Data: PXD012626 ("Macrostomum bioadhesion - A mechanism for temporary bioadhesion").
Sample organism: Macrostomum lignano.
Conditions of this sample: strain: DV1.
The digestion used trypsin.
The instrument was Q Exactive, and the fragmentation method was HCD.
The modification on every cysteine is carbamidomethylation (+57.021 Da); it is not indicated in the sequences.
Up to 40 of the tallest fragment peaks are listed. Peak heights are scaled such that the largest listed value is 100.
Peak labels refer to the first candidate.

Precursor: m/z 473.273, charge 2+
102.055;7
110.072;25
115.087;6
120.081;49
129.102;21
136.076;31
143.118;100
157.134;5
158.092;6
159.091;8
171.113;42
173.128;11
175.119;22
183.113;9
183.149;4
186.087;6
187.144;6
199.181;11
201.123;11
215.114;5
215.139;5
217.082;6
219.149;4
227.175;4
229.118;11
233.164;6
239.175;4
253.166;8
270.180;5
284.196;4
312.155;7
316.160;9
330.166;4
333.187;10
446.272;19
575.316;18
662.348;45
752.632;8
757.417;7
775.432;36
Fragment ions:
ion	m/z
y1	175.119
y3	333.187
y4	446.272
y5	575.316
y6	662.348
y7	775.432
b2	171.113
b3	284.196
y1-NH3	158.092
y2-NH3	215.114
y3-NH3	316.160
y7-H2O	757.417
a2	143.118
int LS-CO	173.128
int LS-H2O	183.113
int LT-CO	187.144
int LS	201.123
int LT	215.139
int SE	217.082
int LSE-H2O	312.155
int LSE	330.166
Imm-E	102.055
Interpretation: AVLSELTGR
Reliability: almost certain, 99%
PTMs: none; Molecular formula: C40H72N12O14; Explained intensity: 64%; Bonds covered: 6 of 8; Observed mass: 944.531 Da